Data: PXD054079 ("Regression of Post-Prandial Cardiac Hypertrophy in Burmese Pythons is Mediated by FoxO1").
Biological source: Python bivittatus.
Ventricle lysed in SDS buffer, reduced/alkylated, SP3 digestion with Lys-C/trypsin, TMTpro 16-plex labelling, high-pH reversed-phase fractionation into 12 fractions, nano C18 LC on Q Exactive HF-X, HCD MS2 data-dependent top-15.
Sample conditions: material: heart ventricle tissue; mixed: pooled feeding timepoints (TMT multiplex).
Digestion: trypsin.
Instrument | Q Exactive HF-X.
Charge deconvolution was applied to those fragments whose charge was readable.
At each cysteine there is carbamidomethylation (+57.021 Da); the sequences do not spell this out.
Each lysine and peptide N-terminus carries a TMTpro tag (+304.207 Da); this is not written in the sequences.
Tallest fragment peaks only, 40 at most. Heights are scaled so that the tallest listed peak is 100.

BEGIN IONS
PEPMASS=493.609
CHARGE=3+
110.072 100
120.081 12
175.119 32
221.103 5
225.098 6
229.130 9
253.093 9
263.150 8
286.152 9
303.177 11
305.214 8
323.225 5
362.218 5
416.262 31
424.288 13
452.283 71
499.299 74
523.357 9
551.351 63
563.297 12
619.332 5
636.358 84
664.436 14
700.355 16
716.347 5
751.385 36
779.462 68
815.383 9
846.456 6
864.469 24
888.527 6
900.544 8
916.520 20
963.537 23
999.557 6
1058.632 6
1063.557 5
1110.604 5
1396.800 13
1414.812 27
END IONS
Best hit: FVLDHM(ox)IQR (99%)
Bond coverage: 8 of 8 | Observed mass: 1477.805 Da | Order taken from the database: none
Explained peaks: immonium H at 110.072, y5-CH4SO at 636.358, y4-CH4SO at 499.299, b1 at 452.283, b4 at 779.462, b2 at 551.351, y6-CH4SO at 751.385, y1 at 175.119, y3 at 416.262, y7-CH4SO at 864.469, y8-CH4SO at 963.537, b5 at 916.520, y5 at 700.355, b3 at 664.436, a1 at 424.288, y4 at 563.297, immonium F at 120.081, y2 at 303.177, y2-NH3 at 286.152, int DH at 253.093, a2 at 523.357, y6 at 815.383, intact tag at 305.214, b6-CH4SO at 999.557, a5 at 888.527, int DH-CO at 225.098, b6 at 1063.557